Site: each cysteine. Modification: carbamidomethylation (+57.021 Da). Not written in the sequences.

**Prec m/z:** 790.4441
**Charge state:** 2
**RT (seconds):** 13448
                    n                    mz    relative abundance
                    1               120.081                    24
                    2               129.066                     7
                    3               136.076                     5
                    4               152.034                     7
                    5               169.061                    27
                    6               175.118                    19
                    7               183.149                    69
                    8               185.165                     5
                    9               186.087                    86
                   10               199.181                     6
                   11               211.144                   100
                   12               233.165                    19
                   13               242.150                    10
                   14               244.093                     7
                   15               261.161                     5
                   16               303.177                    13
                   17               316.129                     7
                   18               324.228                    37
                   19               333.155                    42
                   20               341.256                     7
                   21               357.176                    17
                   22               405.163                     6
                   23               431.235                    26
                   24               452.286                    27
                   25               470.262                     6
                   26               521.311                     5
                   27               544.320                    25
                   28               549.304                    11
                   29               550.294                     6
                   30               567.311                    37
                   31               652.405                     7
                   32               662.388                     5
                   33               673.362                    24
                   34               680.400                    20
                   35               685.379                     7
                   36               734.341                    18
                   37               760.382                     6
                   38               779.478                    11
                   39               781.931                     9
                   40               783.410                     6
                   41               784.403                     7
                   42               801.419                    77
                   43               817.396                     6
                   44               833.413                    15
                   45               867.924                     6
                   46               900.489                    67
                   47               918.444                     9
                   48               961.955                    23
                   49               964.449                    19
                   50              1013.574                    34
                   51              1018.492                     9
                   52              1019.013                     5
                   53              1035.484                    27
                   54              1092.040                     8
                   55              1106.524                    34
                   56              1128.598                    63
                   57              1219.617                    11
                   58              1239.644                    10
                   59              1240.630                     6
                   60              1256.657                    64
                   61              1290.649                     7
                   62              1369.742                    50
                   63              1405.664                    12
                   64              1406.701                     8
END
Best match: PLLQDLVQELQQR (prob. 99%)
Modified residues: none | Formula: C69H118N20O22 | Calculated monoisotopic mass: 1578.8730 Da | Intensity explained: 62% | Bond coverage: 11 of 12 | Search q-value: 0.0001 | Neutral mass: 1578.874 Da | Order not fixed by the main ion series: P1-L2
Fragment ions: 175.12 = y1; 183.15 = a2; 211.14 = b2; 242.15 = internal LQ; 244.09 = internal QD; 303.18 = y2; 324.23 = b3; 357.18 = internal LQD; 431.24 = y3; 452.29 = b4; 470.26 = internal LLQD; 544.32 = y4; 549.30 = b5-H2O; 567.31 = b5; 652.41 = a6; 662.39 = b6-H2O; 673.36 = y5; 680.40 = b6; 685.38 = y11^2+; 781.93 = precursor-NH3^2+; 783.41 = y6-H2O; 801.42 = y6; 900.49 = y7; 1013.57 = y8; 1128.60 = y9; 1256.66 = y10; 1369.74 = y11

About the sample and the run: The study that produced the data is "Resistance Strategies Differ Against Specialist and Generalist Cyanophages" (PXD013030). Recorded for this sample: organism: Synechococcus; treatment: cyanophage infection. The digestion used trypsin. MS2 spectra: HCD, acquired on Q Exactive.